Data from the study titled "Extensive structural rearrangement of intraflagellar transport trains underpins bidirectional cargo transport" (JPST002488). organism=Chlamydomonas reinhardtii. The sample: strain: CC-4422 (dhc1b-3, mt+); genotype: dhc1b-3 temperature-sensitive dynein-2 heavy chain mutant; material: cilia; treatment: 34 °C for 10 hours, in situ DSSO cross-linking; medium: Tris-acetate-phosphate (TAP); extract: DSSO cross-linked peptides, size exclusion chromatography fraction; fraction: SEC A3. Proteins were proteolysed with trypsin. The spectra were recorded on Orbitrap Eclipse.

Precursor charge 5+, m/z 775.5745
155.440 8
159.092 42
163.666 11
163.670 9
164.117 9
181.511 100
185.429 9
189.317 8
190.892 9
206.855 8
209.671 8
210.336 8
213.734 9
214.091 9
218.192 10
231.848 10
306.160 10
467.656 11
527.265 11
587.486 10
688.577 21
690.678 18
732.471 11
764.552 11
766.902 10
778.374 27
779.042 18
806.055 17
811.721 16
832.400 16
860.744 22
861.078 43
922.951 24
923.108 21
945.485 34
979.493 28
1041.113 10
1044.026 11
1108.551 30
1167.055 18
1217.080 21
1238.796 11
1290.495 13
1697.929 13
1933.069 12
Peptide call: APGVC(+57.02)IAYLYWFTDMQLDEAYSHLTTIRPC(+57.02)GPK [60%]
Observed mass: 3872.836 Da
Annotation: 861.078 is y22+++ M+1, 159.092 is imm. W, 945.485 is b9, 1108.551 is b10, 979.493 is y17++, 922.951 is y16++, 860.744 is y22+++, 1217.080 is y21++, 811.721 is y21+++, 832.400 is b8, 527.265 is PGVC(+57.02)I internal